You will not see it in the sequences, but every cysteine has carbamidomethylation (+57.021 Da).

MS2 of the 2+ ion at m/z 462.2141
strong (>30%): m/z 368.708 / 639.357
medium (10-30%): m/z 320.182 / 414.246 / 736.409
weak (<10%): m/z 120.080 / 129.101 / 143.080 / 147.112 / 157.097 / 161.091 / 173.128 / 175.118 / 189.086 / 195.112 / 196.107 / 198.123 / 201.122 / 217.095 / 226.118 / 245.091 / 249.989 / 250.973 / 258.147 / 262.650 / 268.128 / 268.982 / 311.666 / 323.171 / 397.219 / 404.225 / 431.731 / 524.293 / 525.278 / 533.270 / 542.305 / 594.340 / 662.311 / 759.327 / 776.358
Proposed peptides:
- FNEETQR: 90%
Monoisotopic mass: 922.4145 Da; Intensity explained: 10%; Taxon: Homo sapiens
Ions assigned:
mz,ion
175.12,y1
404.23,y3
533.27,y4
662.31,y5
776.36,y6
759.33,y6-NH3
245.09,b2-NH3
120.08,immonium F

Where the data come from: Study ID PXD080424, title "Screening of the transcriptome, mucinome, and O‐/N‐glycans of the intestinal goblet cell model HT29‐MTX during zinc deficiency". Sample origin: Homo sapiens. Protein cleavage by trypsin. These are HCD spectra acquired on Orbitrap Eclipse.